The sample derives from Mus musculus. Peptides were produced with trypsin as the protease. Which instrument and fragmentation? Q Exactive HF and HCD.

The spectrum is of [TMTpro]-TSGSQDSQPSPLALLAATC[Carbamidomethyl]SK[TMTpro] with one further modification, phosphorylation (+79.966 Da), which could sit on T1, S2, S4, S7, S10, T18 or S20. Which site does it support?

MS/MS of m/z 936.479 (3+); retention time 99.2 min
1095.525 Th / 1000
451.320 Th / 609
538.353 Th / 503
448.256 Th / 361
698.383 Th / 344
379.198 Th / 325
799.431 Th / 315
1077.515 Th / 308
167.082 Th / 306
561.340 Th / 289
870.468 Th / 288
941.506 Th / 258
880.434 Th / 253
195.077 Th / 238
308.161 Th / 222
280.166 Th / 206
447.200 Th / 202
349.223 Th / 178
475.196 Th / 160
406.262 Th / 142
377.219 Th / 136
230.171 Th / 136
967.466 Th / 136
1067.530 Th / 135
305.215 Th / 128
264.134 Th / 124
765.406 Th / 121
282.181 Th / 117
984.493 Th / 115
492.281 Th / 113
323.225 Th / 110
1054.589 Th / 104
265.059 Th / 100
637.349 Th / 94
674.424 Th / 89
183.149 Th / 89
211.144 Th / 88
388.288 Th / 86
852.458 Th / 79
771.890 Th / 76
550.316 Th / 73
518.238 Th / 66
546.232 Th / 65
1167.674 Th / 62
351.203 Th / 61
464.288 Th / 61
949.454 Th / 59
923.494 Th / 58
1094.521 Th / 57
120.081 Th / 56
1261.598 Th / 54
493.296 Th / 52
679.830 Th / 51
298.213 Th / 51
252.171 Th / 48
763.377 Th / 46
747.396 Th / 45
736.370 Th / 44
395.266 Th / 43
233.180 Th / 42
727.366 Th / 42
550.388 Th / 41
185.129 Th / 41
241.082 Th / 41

Localization to S10 is in line with b7 at 967.466 and b8 at 1095.525; localization to S7 is not. Compatible with b6 at 880.434, b7 at 967.466 and b8 at 1095.525: S10. Not compatible: S4. b6 at 880.434, b7 at 967.466 and b8 at 1095.525 can be explained by S10 but not by S2. The answer is S10, corresponding to [TMTpro]-TSGSQDSQPS[Phospho]PLALLAATC[Carbamidomethyl]SK[TMTpro].

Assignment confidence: 0.99
Fragment annotation: 451.32 y1; 538.35 y2; 698.38 y3; 799.43 y4; 870.47 y5; 941.51 y6; 1054.59 y7; 1167.67 y8; 406.26 b1; 493.30 b2; 550.32 b3; 637.35 b4; 765.41 b5; 880.43 b6; 967.47 b7; 1095.53 b8; 852.46 y5-H2O; 923.49 y6-H2O; 747.40 b5-H2O; 949.45 b7-H2O; 1077.52 b8-H2O; 1261.60 b10-H3PO4; 1067.53 a8; 183.15 internal PL-CO; 185.13 internal LA; 211.14 internal PL; 265.06 internal PS[Phospho]; 282.18 internal PLA; 298.21 internal LAL; 395.27 internal PLAL; 475.20 internal PS[Phospho]PL; 546.23 internal PS[Phospho]PLA; 305.22 tag ion